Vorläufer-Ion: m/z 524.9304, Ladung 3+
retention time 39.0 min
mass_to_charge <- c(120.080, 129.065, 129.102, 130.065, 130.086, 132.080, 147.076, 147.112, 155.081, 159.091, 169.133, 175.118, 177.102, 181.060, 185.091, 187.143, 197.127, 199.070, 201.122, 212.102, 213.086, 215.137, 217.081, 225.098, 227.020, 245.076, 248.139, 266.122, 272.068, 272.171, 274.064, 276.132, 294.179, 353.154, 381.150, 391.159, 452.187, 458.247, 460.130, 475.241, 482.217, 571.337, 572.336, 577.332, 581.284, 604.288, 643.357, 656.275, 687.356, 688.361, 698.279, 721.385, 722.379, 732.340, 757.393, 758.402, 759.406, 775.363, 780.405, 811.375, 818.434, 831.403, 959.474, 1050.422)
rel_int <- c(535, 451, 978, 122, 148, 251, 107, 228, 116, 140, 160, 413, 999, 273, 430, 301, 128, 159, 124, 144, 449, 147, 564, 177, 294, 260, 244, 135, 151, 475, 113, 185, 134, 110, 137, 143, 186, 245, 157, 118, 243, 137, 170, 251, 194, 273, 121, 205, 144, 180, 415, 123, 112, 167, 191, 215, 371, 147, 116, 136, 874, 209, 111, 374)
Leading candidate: [Carbamidomethyl]-FADQHVPGSPFSVK
Conf.: moderate, 70%
Also possible: none of these, very low, 30%
Fragment assignments: imm(F) = 120.08, y1-H2O = 129.10, y1-NH3 = 130.09, y1 = 147.11, a1 = 177.10, a2 = 248.14, b2 = 276.13, int DQH = 381.15, b3 = 391.16, int ADQH = 452.19, y5 = 577.33, b5 = 656.28, y7 = 721.39, y8 = 818.43

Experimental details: The sample material stems from Homo sapiens. Proteins were digested with trypsin. MS instrument: Orbitrap Exploris 480 | fragmentation: HCD.